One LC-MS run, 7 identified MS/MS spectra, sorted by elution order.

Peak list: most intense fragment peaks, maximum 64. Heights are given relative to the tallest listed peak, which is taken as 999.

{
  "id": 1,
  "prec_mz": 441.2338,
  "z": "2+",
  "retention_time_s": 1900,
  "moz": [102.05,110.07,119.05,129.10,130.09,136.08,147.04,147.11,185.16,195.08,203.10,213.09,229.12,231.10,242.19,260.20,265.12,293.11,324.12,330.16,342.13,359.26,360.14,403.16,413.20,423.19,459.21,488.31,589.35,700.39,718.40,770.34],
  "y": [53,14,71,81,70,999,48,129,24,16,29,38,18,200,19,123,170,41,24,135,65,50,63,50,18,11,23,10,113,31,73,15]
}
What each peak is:
ion	m/z
y1	147.11
y2	260.20
y3	359.26
y4	488.31
y5	589.35
y6	718.40
b2	293.11
y1-H2O	129.10
y1-NH3	130.09
y2-H2O	242.19
y6-H2O	700.39
a2	265.12
int(ET-CO)	203.10
int(ET-H2O)	213.09
int(EV)	229.12
int(ET)	231.10
int(TEV)	330.16
int(ETE-H2O)	342.13
int(ETE)	360.14
int(ETEV)	459.21
imm(E)	102.05
imm(Y)	136.08
Leading candidate: YETEVIK - high, 99%
Neutral mass: 880.453 Da

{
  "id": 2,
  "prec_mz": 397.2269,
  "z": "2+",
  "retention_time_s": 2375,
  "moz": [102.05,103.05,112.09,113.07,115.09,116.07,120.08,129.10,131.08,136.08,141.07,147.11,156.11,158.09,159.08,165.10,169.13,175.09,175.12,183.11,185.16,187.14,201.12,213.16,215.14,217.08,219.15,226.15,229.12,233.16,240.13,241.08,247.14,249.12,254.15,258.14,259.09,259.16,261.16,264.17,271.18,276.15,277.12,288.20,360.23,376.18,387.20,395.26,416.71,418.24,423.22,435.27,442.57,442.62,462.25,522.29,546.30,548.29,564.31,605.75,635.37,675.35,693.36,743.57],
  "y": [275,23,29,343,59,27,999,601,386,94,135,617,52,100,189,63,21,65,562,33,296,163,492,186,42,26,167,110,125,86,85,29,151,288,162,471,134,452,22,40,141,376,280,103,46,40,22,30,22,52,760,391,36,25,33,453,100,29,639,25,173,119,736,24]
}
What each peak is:
ion	m/z
y1	147.11
y2	276.15
y3	423.22
y4	522.29
y5	635.37
b2	159.08
y1-H2O	129.10
y2-H2O	258.14
b2-H2O	141.07
b3-H2O	254.15
a2	131.08
int(LVF)	360.23
int(VFE)	376.18
imm(F)	120.08
Leading candidate: GTLVFEK - high, 99%
Neutral mass: 792.439 Da

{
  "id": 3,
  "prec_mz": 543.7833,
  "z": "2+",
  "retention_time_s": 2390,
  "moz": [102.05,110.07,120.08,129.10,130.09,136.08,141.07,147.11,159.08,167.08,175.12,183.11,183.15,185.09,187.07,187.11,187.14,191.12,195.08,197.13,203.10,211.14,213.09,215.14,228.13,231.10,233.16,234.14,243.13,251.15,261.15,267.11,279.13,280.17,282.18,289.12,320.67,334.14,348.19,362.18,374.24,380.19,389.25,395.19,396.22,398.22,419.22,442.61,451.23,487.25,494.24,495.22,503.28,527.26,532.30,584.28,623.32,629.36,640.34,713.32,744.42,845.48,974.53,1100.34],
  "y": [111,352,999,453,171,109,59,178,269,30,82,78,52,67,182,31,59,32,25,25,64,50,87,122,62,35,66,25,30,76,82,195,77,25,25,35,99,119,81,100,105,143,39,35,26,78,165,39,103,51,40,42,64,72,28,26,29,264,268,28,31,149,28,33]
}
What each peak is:
ion	m/z
y1	147.11
y2	261.15
y3	374.24
y4	503.28
y5	640.34
y5++	320.67
b2	187.07
b3	334.14
b5	584.28
b6	713.32
y1-H2O	129.10
y1-NH3	130.09
y5-NH3	623.32
a2	159.08
int(EL-CO)	215.14
int(LN)	228.13
int(EL)	243.13
int(IH)	251.15
int(HE)	267.11
int(IHE-H2O)	362.18
int(IHE)	380.19
int(FIH)	398.22
int(HELN)	494.24
int(FIHE)	527.26
imm(E)	102.05
imm(H)	110.07
imm(F)	120.08
Leading candidate: DAFIHELNK - high, 99%
Neutral mass: 1085.552 Da

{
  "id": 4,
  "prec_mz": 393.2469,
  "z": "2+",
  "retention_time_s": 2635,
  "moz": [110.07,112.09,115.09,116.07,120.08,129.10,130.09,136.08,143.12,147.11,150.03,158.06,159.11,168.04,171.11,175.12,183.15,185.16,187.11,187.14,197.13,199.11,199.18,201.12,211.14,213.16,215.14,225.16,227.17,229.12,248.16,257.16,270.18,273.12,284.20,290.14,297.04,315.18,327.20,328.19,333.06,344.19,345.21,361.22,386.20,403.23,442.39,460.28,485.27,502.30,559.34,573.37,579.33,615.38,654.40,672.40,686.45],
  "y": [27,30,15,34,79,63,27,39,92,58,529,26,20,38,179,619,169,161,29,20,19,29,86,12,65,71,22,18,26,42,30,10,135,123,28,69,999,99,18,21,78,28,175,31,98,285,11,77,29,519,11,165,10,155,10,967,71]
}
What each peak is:
ion	m/z
y1	175.12
y2	290.14
y3	403.23
y4	502.30
y5	615.38
y6	672.40
b2	171.11
b3	284.20
y2-NH3	273.12
y3-NH3	386.20
y4-NH3	485.27
a2	143.12
int(IV-CO)	185.16
int(ID-CO)	201.12
int(IV)	213.16
int(ID)	229.12
int(GIV)	270.18
int(VID)	328.19
imm(R-NH3)	112.09
Leading candidate: IGIVIDR - high, 99%
Neutral mass: 784.479 Da

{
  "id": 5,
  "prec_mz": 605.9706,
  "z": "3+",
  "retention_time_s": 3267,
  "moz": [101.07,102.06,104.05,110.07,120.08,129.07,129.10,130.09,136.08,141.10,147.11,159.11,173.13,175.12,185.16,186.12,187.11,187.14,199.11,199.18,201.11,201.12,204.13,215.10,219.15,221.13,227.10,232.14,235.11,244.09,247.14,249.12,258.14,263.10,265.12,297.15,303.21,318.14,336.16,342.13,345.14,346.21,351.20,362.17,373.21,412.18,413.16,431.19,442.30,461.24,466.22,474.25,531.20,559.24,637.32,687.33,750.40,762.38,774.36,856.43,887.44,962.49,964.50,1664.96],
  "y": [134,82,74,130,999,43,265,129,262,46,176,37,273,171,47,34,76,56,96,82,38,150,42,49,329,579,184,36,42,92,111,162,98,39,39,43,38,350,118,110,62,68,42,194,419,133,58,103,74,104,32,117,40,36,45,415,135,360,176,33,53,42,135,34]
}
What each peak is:
ion	m/z
y1	147.11
y3	346.21
y4	461.24
y6	687.33
y7	774.36
y8	887.44
b3	345.14
b5	531.20
y1-H2O	129.10
y1-NH3	130.09
y2-NH3	258.14
imm(Q)	101.07
imm(E)	102.06
Leading candidate: TNEADISVVLSPEDAQK - high, 99%
Neutral mass: 1814.890 Da
Looks chimeric with: TFSIPAQDFGK [z=2] - y2 204.13, b2 249.12, b3 336.16, y3 351.20, y4 466.22, y7 762.38, y9 962.49

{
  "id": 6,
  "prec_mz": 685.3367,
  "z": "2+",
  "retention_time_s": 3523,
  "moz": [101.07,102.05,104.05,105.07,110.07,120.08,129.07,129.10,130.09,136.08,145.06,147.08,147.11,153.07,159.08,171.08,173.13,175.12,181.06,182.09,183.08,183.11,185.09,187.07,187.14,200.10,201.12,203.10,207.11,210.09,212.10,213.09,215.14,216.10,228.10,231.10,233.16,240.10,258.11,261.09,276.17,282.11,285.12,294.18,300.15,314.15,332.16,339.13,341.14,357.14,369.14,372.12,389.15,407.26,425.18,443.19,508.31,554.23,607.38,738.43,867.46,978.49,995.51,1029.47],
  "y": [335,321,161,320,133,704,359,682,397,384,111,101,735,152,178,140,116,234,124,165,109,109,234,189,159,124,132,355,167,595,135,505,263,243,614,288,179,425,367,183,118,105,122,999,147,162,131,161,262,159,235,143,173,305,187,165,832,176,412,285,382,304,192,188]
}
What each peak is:
ion	m/z
y1	147.11
y2	294.18
y3	407.26
y4	508.31
y5	607.38
y7	867.46
b2	145.06
y1-H2O	129.10
y1-NH3	130.09
y2-H2O	276.17
y8-NH3	978.49
b3-H2O	228.10
b4-H2O	357.14
int(MVT-H2O)	314.15
int(MVT)	332.16
int(QEM)	389.15
imm(Q)	101.07
imm(E)	102.05
imm(M)	104.05
imm(F)	120.08
Leading candidate: GSTEQEMVTLFK - high, 99%
Neutral mass: 1368.659 Da

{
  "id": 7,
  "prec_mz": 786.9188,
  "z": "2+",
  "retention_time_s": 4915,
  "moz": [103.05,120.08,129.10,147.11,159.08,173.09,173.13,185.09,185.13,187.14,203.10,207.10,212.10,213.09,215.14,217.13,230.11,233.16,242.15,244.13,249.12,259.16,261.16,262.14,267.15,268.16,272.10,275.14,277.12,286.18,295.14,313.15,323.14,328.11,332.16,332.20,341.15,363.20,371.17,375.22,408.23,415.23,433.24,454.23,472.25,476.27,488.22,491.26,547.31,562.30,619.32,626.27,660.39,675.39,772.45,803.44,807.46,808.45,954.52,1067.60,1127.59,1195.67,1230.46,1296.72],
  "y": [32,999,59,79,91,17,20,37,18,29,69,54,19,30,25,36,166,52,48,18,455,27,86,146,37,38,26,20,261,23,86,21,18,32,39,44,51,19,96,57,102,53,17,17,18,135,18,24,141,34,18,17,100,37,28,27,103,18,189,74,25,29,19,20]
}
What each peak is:
ion	m/z
y1	147.11
y2	262.14
y3	375.22
y4	476.27
y5	547.31
y6	660.39
y7	807.46
y8	954.52
y9	1067.60
y11	1195.67
y12	1296.72
b2	277.12
y1-H2O	129.10
y2-H2O	244.13
b5-H2O	488.22
a2	249.12
int(TG)	159.08
int(AT)	173.09
int(AL)	185.13
int(TI-CO)	187.14
int(TGA-H2O)	212.10
int(TI)	215.14
int(TGA)	230.11
int(LF-CO)	233.16
int(GAL)	242.15
int(LF)	261.16
int(FF-CO)	267.15
int(LAT-H2O)	268.16
int(LAT)	286.18
int(FF)	295.14
int(ALF)	332.20
int(LFF)	408.23
int(FLAT)	433.24
imm(F)	120.08
Leading candidate: FETGALFFLATIDK - high, 99%
Neutral mass: 1571.823 Da

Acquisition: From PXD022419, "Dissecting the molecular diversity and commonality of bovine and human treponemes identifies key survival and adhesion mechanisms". Protein digestion was performed with trypsin. The instrument was Q Exactive.